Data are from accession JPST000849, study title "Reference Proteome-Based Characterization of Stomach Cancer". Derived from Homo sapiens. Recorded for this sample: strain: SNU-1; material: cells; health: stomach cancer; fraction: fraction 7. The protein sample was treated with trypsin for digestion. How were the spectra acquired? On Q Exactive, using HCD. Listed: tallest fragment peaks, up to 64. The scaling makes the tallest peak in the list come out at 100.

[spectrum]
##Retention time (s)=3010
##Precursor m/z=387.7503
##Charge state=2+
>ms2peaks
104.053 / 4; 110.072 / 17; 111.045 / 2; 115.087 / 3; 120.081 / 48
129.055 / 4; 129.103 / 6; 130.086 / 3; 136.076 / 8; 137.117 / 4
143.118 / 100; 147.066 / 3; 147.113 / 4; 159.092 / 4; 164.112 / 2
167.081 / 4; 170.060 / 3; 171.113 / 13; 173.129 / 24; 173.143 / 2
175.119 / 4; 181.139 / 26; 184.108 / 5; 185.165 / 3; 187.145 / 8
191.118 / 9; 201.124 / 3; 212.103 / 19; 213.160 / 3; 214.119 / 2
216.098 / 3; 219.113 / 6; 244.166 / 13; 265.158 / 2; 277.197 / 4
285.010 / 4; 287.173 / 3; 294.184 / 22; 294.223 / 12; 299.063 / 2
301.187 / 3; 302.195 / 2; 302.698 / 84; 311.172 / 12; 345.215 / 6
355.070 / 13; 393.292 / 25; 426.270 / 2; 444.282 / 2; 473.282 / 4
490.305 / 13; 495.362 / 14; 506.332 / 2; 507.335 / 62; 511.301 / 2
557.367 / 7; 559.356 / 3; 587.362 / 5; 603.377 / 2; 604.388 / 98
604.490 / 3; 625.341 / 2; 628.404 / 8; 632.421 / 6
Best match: GIPNVLR(+6) (confidence 0.99)
Modifications: a heavy SILAC label on R7 | Formula: C28[13C]6H61N11O9 | Mass error: +0.7 ppm | Share of listed intensity explained: 64% | Bond coverage: 5 of 6 | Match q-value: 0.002 | From protein: Cytochrome b-c1 complex subunit 8 (UQCRQ, O14949) | Residues: 34-40 | Organism: Homo sapiens | Order taken from the database: G1-I2
Peak identities:
a(2)+ 143.12
y(1)-NH3+ 164.11
b(2)+ 171.11
y(1)+ 181.14
internal PN-CO 184.11
internal VL-CO 185.17
internal PN 212.10
internal VL 213.16
internal NV 214.12
y(2)-NH3+ 277.20
y(5)-NH3++ 294.18
y(2)+ 294.22
y(5)++ 302.70
internal PNV 311.17
y(3)+ 393.29
y(4)-NH3+ 490.31
y(4)+ 507.34
y(5)-NH3+ 587.36
y(5)+ 604.39